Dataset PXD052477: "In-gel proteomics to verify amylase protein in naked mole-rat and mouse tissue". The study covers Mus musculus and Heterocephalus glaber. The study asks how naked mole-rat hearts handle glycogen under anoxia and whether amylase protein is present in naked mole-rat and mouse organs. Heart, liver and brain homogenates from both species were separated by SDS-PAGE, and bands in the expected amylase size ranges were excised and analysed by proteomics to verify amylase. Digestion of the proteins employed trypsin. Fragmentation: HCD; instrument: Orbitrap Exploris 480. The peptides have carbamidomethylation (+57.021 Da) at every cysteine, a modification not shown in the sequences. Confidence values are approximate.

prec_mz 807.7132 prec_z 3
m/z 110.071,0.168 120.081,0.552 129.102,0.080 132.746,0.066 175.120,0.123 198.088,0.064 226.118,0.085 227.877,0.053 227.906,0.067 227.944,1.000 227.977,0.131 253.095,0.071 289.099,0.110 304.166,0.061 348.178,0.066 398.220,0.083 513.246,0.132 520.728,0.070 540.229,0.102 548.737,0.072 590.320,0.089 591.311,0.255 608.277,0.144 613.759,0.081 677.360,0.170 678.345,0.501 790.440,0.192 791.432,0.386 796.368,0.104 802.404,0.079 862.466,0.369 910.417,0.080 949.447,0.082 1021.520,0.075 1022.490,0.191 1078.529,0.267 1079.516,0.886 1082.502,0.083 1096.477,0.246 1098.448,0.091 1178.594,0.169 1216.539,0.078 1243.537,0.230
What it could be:
* FLHDPDANEGFVGCALSSSIQ[Deamidated]R, probability 0.98
Modified residues: deamidation on Q21
Precursor error: +4.6 ppm
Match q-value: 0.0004
Order taken from the database: F1-H3, P5-A7, E9-G10, S18-I20
Assignments: 175.120 [y1+] | 304.166 [y2+] | 591.311 [y5+] | 678.345 [y6+] | 791.432 [y7+] | 862.466 [y8+] | 1022.490 [y9+] | 1079.516 [y10+] | 1178.594 [y11+] | 398.220 [b3+] | 513.246 [b4+] | 796.368 [b7+] | 910.417 [b8+] | 1096.477 [b10+] | 548.737 [b10++] | 1243.537 [b11+] | 540.229 [b10-NH3++] | 613.759 [b11-NH3++] | 253.095 [HD internal] | 289.099 [GCA internal] | 110.071 [H immonium] | 120.081 [F immonium]